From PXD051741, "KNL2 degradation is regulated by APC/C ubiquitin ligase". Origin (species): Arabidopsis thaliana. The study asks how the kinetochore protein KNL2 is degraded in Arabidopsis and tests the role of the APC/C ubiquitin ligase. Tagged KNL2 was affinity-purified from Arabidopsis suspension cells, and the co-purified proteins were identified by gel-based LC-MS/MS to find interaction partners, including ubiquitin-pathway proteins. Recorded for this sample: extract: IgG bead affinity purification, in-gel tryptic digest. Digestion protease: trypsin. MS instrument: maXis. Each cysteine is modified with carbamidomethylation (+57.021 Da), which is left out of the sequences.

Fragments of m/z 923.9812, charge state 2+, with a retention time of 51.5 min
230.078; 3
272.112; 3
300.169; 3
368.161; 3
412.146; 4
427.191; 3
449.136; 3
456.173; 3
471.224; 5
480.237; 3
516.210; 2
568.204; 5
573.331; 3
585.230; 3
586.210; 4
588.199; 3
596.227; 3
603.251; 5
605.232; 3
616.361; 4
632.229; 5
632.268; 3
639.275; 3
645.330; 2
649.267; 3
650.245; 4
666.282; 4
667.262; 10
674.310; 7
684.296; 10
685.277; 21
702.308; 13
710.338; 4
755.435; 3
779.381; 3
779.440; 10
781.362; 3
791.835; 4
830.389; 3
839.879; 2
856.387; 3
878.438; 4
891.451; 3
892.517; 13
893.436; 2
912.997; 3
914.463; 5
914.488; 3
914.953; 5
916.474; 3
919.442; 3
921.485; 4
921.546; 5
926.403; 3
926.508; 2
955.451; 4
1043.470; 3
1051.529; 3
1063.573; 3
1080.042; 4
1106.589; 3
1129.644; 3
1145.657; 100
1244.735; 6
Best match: ATNNDSVPGVLYDLLQK (90%)
Modified residues: none
Molecular formula: C81H131N21O28
Precursor mass error: +0.3 ppm
Measured neutral mass: 1845.948 Da
Stretches of unproven order: A1-D5, P8-G9, D13-K17
Annotation:
230.078	int(ND)
516.210	b5+
573.331	y10++
585.230	b6-H2O+
586.210	b6-NH3+
616.361	y5+
645.330	int(PGVLYD)
674.310	a7+
684.296	b7-H2O+
685.277	b7-NH3+
702.308	b7+
779.440	y6+
781.362	b8-H2O+
856.387	b9+
892.517	y7+
955.451	b10+
1145.657	y10+
1244.735	y11+